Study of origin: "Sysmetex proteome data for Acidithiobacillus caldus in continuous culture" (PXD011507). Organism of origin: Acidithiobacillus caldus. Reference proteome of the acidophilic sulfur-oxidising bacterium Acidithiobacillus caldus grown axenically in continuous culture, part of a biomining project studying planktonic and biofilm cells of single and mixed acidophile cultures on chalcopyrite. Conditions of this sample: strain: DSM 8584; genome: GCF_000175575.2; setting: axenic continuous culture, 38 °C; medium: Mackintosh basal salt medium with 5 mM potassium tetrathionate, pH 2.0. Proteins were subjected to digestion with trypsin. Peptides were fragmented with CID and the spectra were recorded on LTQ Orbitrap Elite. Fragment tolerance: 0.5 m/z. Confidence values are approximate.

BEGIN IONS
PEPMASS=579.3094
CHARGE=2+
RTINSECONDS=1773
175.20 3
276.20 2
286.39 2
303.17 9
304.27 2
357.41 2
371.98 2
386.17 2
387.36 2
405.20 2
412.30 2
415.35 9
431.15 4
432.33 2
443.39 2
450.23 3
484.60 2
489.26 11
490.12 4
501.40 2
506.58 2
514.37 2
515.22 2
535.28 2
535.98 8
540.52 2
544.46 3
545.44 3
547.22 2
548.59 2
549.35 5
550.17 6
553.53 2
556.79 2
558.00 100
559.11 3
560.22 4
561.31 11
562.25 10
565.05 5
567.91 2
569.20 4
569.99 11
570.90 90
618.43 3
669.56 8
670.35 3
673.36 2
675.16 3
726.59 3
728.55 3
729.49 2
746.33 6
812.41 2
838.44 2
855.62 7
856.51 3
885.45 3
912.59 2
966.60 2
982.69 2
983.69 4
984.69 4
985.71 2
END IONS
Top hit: (+43.01)-IVRQEGEGAR
Match confidence: strong, 85%
Runners-up: other, very weak, 15%
Molecular formula: C46H80N18O17
Monoisotopic mass: 1156.5949 Da
Precursor error: +8.1 ppm
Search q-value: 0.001
From protein: Ribosome-recycling factor (frr, A0A1E7YJT3)
Protein's organism: Acidithiobacillus caldus
Order taken from the database: I1-R3, G8-A9
Annotation: 175.20 y1, 303.17 y3, 412.30 b3, 415.35 y4-NH3, 489.26 y5, 490.12 y5 isotope, 618.43 y6, 669.56 b5, 726.59 b6, 728.55 y7-H2O, 746.33 y7, 838.44 b7-NH3, 855.62 b7, 856.51 b7 isotope, 885.45 y8-NH3